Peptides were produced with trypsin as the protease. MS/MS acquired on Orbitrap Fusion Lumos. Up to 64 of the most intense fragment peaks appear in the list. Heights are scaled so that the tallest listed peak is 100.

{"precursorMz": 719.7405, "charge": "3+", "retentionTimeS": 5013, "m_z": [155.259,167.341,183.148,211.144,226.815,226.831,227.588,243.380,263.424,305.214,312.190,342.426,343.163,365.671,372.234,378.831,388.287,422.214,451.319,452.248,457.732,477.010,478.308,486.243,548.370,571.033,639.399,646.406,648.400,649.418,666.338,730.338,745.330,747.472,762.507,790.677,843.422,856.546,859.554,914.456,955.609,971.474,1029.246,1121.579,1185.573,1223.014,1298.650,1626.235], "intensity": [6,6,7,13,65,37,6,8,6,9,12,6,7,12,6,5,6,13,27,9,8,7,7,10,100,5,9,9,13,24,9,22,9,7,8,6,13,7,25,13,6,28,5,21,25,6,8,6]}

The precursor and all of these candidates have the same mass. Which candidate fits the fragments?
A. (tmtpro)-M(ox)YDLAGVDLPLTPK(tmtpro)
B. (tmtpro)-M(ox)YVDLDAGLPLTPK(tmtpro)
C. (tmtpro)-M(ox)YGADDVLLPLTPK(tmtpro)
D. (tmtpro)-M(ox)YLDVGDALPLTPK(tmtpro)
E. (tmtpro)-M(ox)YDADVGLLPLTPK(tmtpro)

The answer is A, (tmtpro)-M(ox)YDLAGVDLPLTPK(tmtpro).

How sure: 99%
Explained peaks:
183.15 internal LP-CO
211.14 internal LP
305.21 whole tag
312.19 internal PLT
343.16 internal AGVD
451.32 y1
452.25 b1
478.31 y6-NH3(2+)
548.37 y2
649.42 y3
666.34 b3-CH4SO
730.34 b3
762.51 y4
843.42 b4
859.55 y5
914.46 b5
955.61 y6-NH3
971.47 b6
1121.58 b8-CH4SO
1185.57 b8
1298.65 b9